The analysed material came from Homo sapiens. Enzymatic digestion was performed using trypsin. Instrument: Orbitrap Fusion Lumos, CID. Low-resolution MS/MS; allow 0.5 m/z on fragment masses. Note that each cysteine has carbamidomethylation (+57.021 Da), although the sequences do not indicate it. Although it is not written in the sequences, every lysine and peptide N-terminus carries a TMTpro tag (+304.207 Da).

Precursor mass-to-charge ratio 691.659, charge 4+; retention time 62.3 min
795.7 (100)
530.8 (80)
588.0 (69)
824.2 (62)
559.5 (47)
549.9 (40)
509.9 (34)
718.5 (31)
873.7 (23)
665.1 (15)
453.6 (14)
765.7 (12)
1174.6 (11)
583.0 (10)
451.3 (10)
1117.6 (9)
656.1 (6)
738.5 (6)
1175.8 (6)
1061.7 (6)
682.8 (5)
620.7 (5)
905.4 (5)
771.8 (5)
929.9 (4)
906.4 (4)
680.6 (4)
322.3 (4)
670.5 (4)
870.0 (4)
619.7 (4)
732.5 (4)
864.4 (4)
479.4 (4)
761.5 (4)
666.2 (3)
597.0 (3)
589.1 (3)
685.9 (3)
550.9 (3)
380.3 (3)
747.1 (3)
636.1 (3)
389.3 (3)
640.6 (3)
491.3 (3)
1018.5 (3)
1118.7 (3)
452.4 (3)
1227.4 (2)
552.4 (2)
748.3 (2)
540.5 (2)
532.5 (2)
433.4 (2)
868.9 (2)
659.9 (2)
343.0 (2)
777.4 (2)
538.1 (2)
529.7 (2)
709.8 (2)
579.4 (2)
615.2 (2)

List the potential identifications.
NISSAQIVGPGPKPEASAK (confidence 99%)

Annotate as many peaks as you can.
433.4: y1-H2O, 451.3: y1, 452.4: y1 isotope, 453.6: b6^2+ or y6^2+, 509.9: b7^2+, 530.8: y10^3+, 532.5: b2, 549.9: y11^3+, 559.5: b8^2+, 583.0: y12^3+, 588.0: b9^2+, 665.1: b11^2+, 718.5: y8^2+, 747.1: y9^2+, 777.4: b5, 795.7: y10^2+, 824.2: y11^2+, 873.7: y12^2+, 905.4: b6, 1018.5: b7, 1117.6: b8, 1118.7: b8 isotope, 1174.6: b9, 1175.8: b9 isotope

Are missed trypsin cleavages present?
None.

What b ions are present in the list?
b2, b5, b6, b7, b8, b9 and b11.